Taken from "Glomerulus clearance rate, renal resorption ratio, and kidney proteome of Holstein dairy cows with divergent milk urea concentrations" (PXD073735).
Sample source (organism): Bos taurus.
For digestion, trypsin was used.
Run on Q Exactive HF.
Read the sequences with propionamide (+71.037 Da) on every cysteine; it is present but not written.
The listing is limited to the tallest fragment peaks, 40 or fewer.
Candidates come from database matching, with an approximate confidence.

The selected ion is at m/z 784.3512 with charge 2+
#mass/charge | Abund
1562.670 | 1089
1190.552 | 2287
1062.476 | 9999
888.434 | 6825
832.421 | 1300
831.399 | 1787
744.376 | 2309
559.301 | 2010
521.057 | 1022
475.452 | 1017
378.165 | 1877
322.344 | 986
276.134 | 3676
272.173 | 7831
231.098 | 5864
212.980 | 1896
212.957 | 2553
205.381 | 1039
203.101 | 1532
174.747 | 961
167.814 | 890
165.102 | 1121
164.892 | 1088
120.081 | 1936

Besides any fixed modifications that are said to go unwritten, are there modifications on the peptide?
No, there is none to report.

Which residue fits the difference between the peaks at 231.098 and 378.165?
The match is phenylalanine (F): gap 147.067, residue mass 147.068.

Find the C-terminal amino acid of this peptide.
The residue is arginine (R).

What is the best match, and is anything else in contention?
TEFQCGSGQCIPR - 99%

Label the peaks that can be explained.
272.173: y2 | 559.301: y4 | 744.376: y6 | 831.399: y7 | 888.434: y8 | 1062.476: y9 | 1190.552: y10 | 231.098: b2 | 378.165: b3 | 203.101: a2 | 276.134: int(FQ) | 120.081: imm F